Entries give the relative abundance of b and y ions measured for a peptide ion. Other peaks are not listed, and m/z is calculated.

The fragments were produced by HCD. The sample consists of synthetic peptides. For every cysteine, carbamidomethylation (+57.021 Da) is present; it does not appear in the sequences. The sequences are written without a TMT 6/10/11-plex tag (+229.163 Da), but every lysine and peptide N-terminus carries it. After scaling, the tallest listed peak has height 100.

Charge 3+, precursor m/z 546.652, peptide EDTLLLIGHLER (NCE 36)
  (175.119, 17) (y1+)
  (277.656, 16) (y4++)
  (304.162, 5) (y2+)
  (306.167, 14) (y5++)
  (359.213, 2) (b1+)
  (362.709, 9) (y6++)
  (417.246, 15) (y3+)
  (419.251, 3) (y7++)
  (474.240, 15) (b2+)
  (554.305, 17) (y4+)
  (575.287, 53) (b3+)
  (611.326, 92) (y5+)
  (688.371, 100) (b4+)
  (724.410, 60) (y6+)
  (801.456, 81) (b5+)
  (837.494, 35) (y7+)
  (914.540, 27) (b6+)
  (950.578, 10) (y8+)
  (1027.624, 1) (b7+)
  (1084.645, 2) (b8+)

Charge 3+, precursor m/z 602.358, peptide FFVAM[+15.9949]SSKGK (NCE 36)
  (376.276, 36) (y1+)
  (377.239, 99) (b1+)
  (395.781, 36) (y3++)
  (433.297, 57) (y2+)
  (439.297, 82) (y4++)
  (482.813, 47) (y5++)
  (524.307, 100) (b2+)
  (556.331, 6) (y6++)
  (591.849, 14) (y7++)
  (623.375, 59) (b3+)
  (641.384, 18) (y8++)
  (694.413, 49) (b4+)
  (714.918, 30) (y9++)
  (790.555, 6) (y3+)
  (841.448, 4) (b5+)
  (877.587, 7) (y4+)
  (964.619, 26) (y5+)
  (1182.692, 4) (y7+)
  (1428.828, 33) (y9+)

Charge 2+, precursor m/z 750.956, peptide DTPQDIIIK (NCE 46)
  (345.197, 57) (b1+)
  (376.276, 32) (y1+)
  (446.245, 27) (b2+)
  (489.360, 26) (y2+)
  (543.298, 2) (b3+)
  (602.444, 17) (y3+)
  (671.356, 7) (b4+)
  (715.528, 9) (y4+)
  (786.383, 100) (b5+)
  (830.555, 6) (y5+)
  (899.467, 16) (b6+)
  (1012.551, 6) (b7+)
  (1055.666, 6) (y7+)